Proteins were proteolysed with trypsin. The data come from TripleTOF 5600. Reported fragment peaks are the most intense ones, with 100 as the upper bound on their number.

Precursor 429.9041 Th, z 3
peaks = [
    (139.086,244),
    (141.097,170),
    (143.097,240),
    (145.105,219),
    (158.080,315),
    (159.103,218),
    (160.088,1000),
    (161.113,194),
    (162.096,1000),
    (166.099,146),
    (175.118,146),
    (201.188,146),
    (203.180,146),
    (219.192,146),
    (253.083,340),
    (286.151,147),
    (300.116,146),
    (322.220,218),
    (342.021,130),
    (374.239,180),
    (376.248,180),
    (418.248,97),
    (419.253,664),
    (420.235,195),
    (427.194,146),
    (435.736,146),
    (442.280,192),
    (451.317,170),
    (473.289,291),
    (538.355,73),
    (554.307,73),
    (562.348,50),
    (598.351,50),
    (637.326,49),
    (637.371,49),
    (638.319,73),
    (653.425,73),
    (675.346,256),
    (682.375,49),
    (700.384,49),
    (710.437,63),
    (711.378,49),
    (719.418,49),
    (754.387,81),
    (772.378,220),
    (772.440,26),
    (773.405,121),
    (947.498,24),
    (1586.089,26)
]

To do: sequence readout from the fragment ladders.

The neutral mass of the precursor (m/z 429.9041, 3+) is 1286.690 Da.

Starting from water plus a proton (19.018), the y series reads from the C-terminus:
y1 175.118: +156.100 = R
y? 473.289: +298.171 = residues not identified by this step
y? 675.346: +202.057 = maybe D + S; order not shown
Difference between MH+ and the last y ion: 612.35 = residues not identified by this step

b series | from N-terminus | start H+ (1.007):
b1 419.253: +418.246 = N with the terminal +304.21
b? 700.384: +281.131 = residues not identified by this step

b 419.253 plus y 675.346 differs from the neutral mass plus two protons by 194.11 = a mass that would fit P + P
b 700.384 plus y 675.346 differs from the neutral mass plus two protons by 87.02 = S
b 700.384 plus y 473.289 differs from the neutral mass plus two protons by 115.03 = D

That gives (+304.21)-N<gap 194.11>SD<gap 298.171>R; these steps do not settle the rest.

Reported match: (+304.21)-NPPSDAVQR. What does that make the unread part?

194.11 Da is PP, whose residues add up to 194.106.
298.171 Da is AVQ, whose residues add up to 298.164.
The peptide's calculated mass is 1286.689 Da.

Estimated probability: 99%
Fragment ions: 419.253 (b1), 473.289 (y4), 675.346 (y6), 772.378 (y7), 286.151 (y2-NH3), 175.118 (y1), 754.387 (y7-H2O), 682.375 (b4-H2O), 700.384 (b4)